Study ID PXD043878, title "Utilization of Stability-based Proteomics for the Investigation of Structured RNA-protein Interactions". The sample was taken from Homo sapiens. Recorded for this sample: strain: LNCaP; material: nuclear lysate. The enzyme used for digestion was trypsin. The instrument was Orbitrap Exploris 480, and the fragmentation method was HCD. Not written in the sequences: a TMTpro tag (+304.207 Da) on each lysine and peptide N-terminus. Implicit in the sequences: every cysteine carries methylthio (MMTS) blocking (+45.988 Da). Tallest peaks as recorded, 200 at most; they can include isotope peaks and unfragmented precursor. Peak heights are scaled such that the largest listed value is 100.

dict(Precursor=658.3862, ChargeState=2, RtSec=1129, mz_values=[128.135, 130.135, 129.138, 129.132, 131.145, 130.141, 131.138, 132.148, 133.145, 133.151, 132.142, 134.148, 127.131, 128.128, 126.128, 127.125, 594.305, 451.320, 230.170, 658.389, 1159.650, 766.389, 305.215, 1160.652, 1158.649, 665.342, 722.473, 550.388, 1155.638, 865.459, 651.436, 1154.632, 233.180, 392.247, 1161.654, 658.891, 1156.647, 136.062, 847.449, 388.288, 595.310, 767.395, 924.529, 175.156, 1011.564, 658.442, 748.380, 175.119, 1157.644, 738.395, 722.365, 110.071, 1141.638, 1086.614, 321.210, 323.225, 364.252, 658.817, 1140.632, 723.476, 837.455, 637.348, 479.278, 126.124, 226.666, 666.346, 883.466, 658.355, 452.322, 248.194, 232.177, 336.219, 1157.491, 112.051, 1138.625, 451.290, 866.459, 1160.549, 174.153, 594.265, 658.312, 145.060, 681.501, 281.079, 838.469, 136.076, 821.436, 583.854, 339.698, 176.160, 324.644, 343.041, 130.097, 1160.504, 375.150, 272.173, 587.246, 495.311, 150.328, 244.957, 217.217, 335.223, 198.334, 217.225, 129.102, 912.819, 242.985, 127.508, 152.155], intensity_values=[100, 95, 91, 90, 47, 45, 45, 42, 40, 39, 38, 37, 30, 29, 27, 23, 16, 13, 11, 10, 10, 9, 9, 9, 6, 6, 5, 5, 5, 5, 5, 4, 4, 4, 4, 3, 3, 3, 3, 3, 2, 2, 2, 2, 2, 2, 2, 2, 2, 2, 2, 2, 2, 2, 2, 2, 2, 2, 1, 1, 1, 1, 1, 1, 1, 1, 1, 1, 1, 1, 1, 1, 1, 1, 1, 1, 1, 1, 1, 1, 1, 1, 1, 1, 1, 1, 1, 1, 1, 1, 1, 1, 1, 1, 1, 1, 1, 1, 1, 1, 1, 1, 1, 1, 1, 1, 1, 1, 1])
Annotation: 128.135 (reporter), 130.135 (reporter), 129.138 (reporter), 129.132 (reporter), 131.145 (reporter), 130.141 (reporter), 131.138 (reporter), 132.148 (reporter), 133.145 (reporter), 133.151 (reporter), 132.142 (reporter), 134.148 (reporter), 127.131 (reporter), 128.128 (reporter), 126.128 (reporter), 127.125 (reporter), 594.305 (b3), 451.320 (y1), 658.389 (precursor^2), 766.389 (b5), 305.215 (intact tag), 665.342 (b4), 722.473 (y4), 550.388 (y2), 865.459 (b6), 651.436 (y3), 392.247 (b1), 658.891 (precursor^2+i), 847.449 (b6-H2O), 595.310 (b3+i), 767.395 (b5+i), 924.529 (y6), 748.380 (b5-H2O), 738.395 (a5), 364.252 (a1), 723.476 (y4+i), 637.348 (a4), 479.278 (b2), 126.124 (reporter), 666.346 (b4+i), 452.322 (y1+i), 866.459 (b6+i), 375.150 (int SDAT)
Proposed peptide: SSDATVK
Est. probability: 0.99
Calculated mass: 1314.7640 Da
Precursor mass error: -4.7 ppm
Matched intensity: 88%
Stretches of unproven order: none